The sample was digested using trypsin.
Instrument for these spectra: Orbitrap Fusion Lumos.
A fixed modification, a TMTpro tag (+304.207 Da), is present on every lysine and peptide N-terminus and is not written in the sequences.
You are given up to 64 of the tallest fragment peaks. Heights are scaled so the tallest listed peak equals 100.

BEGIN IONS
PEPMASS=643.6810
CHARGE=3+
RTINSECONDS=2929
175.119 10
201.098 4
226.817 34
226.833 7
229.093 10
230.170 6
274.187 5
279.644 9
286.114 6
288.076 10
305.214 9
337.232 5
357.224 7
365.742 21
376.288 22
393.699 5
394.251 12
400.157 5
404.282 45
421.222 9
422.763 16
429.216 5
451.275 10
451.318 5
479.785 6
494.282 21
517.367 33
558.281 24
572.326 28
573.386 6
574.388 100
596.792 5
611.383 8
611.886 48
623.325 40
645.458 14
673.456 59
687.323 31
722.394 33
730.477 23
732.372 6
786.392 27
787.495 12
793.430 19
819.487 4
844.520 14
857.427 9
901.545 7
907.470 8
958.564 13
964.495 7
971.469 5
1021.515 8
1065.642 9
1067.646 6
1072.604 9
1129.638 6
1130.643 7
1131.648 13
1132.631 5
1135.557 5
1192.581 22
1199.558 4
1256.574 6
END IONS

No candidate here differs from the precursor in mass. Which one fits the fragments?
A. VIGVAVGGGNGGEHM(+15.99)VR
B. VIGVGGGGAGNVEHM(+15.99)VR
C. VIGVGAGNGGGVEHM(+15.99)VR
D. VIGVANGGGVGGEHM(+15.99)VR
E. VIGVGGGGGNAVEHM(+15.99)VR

Answer: E, VIGVGGGGGNAVEHM(+15.99)VR. Matched b and y ion counts: 11 for A, 18 for B, 15 for C, 11 for D and 23 for E.

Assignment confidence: 0.99
What each peak is: 175.12 is y1; 274.19 is y2; 421.22 is y3; 558.28 is y4; 279.64 is y4 2+; 687.32 is y5; 786.39 is y6; 393.70 is y6 2+; 857.43 is y7; 429.22 is y7 2+; 971.47 is y8; 1199.56 is y12; 1256.57 is y13; 404.28 is b1; 517.37 is b2; 574.39 is b3; 673.46 is b4; 730.48 is b5; 787.50 is b6; 844.52 is b7; 901.55 is b8; 958.56 is b9; 1072.60 is b10; 357.22 is y3-CH4SO; 494.28 is y4-CH4SO; 623.33 is y5-CH4SO; 722.39 is y6-CH4SO; 793.43 is y7-CH4SO; 907.47 is y8-CH4SO; 964.50 is y9-CH4SO; 1021.52 is y10-CH4SO; 1135.56 is y12-CH4SO; 1192.58 is y13-CH4SO; 376.29 is a1; 645.46 is a4; 229.09 is int GGN; 286.11 is int GGGN; 305.21 is tag ion